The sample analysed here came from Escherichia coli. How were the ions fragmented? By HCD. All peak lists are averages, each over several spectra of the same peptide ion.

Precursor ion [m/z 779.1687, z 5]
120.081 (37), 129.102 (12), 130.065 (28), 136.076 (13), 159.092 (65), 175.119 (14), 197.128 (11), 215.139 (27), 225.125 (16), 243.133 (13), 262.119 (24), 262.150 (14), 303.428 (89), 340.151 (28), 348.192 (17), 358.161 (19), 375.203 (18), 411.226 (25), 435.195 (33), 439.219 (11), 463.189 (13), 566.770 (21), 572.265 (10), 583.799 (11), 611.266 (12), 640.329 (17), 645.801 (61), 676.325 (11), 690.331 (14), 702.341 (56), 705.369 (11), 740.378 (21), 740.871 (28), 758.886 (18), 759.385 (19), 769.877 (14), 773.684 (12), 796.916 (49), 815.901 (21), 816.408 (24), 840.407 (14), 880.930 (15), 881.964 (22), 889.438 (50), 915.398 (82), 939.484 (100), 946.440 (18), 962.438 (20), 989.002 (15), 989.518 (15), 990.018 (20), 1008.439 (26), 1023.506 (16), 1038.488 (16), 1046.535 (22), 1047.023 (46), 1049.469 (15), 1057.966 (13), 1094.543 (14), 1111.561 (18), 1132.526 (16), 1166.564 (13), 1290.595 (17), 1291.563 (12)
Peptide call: RC[+57.0215]TDSQTLSGKYTTDDWVFNLISAWQQQHYSR
Estimated confidence: 0.90
Mods: carbamidomethylation on C2; Molecular formula: C170H251N49O55S; Theoretical neutral mass: 3890.8071 Da; Intensity explained: 48%; Bonds covered: 15 of 31; Order not fixed by the main ion series: R1-L8, G10-D15, S23-A24, Q28-Y30
Assignments:
- 120.08: imm(F)
- 136.08: imm(Y)
- 159.09: imm(W)
- 175.12: y1
- 197.13: internal TL-H2O
- 215.14: internal TL
- 262.12: internal FN
- 262.15: y2
- 375.20: internal FNL
- 566.77: y8++
- 572.27: b15+++
- 645.80: y10++
- 690.33: y5
- 702.34: y11++
- 758.89: y12++
- 759.39: y12++ M+1
- 815.90: y13++
- 816.41: y13++ M+1
- 880.93: y14-NH3++
- 889.44: y14++
- 915.40: b16++
- 946.44: y7
- 962.44: b8
- 1008.44: b17++
- 1023.51: y16-NH3++
- 1049.47: b9
- 1057.97: b18++
- 1132.53: y8
- 1290.60: y10